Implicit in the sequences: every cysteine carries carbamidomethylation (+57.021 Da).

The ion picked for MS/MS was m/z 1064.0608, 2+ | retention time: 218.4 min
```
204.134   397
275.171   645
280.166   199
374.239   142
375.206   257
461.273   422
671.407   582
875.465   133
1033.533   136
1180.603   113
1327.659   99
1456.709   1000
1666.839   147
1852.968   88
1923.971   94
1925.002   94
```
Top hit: TRDLFLESAFFEPISVAGK, probability 0.50 / TRDIFLESAFFEPISVAGK, probability 0.50
Neutral mass: 2126.107 Da
Marked peaks under the best match: 204.134 y(2), 275.171 y(3), 374.239 y(4), 461.273 y(5), 671.407 y(7), 875.465 b(7), 1033.533 b(9), 1180.603 b(10), 1327.659 b(11), 1456.709 b(12), 1666.839 b(14), 1852.968 b(16), 1923.971 b(17)

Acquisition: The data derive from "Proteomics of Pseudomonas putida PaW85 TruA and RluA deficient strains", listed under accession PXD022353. Species of origin: Pseudomonas putida KT2440. Experimental condition: strain: PaW85 (KT2440 isogenic); material: whole cells; genotype: wild type; medium: M9 glucose + casamino acids; time: mid-log phase. The proteins underwent trypsin digestion. The measurements were made on LTQ Orbitrap XL.